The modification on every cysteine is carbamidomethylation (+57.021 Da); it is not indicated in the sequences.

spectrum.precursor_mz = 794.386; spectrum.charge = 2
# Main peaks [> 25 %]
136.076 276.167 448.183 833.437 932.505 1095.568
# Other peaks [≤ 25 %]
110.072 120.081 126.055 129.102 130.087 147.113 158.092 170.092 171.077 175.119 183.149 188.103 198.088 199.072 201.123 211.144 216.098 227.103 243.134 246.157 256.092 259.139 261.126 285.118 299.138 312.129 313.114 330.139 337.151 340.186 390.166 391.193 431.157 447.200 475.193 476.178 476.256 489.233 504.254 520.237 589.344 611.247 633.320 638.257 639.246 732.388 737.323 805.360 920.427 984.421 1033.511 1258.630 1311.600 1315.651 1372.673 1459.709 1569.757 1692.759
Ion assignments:
- 175.119: y1 +R
- 276.167: y2 +T
- 391.193: y3 +D
- 520.237: y4 +E
- 633.320: y5 +I
- 732.388: y6 +V
- 833.437: y7 +T
- 932.505: y8 +V
- 1095.568: y9 +Y
- 1258.630: y10 +Y
- 1315.651: y11 +G
- 1372.673: y12 +G
- 1459.709: y13 +S
- 216.098: b2 +QS
- 330.139: b4 +GG
- 158.092: y1-NH3
- 259.139: y2-NH3
- 198.088: b2-H2O
- 199.072: b2-NH3
- 256.092: b3-NH3
- 312.129: b4-H2O
- 313.114: b4-NH3
- 475.193: b5-H2O
- 476.178: b5-NH3
- 638.257: b6-H2O
- 639.246: b6-NH3
- 737.323: b7-H2O
- 188.103: a2
- 201.123: internal VT
- 243.134: internal IE
- 136.076: imm(Y)
Best hit: QSGGYYVTVIEDTR
Confidence in the match: near certain, 99%
Modifications: none; Theoretical neutral mass: 1586.7577 Da; Bond coverage: 13 of 13; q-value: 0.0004; Order not fixed by the main ion series: none

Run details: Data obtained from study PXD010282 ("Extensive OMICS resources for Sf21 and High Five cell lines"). The study's record names Spodoptera frugiperda and Trichoplusia ni. Conditions of this sample: strain: Sf21; material: cells; extract: tryptic peptides, high pH reversed-phase prefractionated; method: MaxQuant Andromeda peak list, HCD FTMS. Digestion: trypsin. Peaks come from MaxQuant's processed lists, in which most multiply charged fragments are given as 1+.